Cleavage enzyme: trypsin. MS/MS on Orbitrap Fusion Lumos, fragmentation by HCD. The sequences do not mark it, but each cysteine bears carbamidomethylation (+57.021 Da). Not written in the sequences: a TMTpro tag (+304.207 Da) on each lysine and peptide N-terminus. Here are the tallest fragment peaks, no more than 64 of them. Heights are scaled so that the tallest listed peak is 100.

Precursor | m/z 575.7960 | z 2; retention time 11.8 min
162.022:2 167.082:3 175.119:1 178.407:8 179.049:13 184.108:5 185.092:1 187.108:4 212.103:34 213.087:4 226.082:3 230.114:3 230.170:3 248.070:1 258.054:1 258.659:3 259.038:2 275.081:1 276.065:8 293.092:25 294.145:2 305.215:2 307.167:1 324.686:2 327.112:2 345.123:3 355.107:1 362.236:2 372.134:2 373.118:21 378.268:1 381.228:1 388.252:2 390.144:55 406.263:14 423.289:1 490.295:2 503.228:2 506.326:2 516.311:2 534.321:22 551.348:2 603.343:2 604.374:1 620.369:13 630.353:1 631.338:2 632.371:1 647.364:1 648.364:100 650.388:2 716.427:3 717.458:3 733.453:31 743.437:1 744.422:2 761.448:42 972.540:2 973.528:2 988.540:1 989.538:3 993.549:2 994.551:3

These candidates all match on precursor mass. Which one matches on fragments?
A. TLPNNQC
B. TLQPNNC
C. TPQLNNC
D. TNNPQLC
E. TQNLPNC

Option E. Matching b and y ions: 3 for A, 4 for B, 4 for C, 3 for D and 9 for E.

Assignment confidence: confident
Assignments: 179.049 y1, 184.108 internal PN-CO, 212.103 internal PN, 275.081 y2-H2O, 276.065 y2-NH3, 293.092 y2, 305.215 intact tag, 372.134 y3-H2O, 373.118 y3-NH3, 378.268 a1, 390.144 y3, 406.263 b1, 503.228 y4, 506.326 a2, 516.311 b2-H2O, 534.321 b2, 620.369 a3, 630.353 b3-H2O, 631.338 b3-NH3, 648.364 b3, 733.453 a4, 743.437 b4-H2O, 744.422 b4-NH3, 761.448 b4, 972.540 b6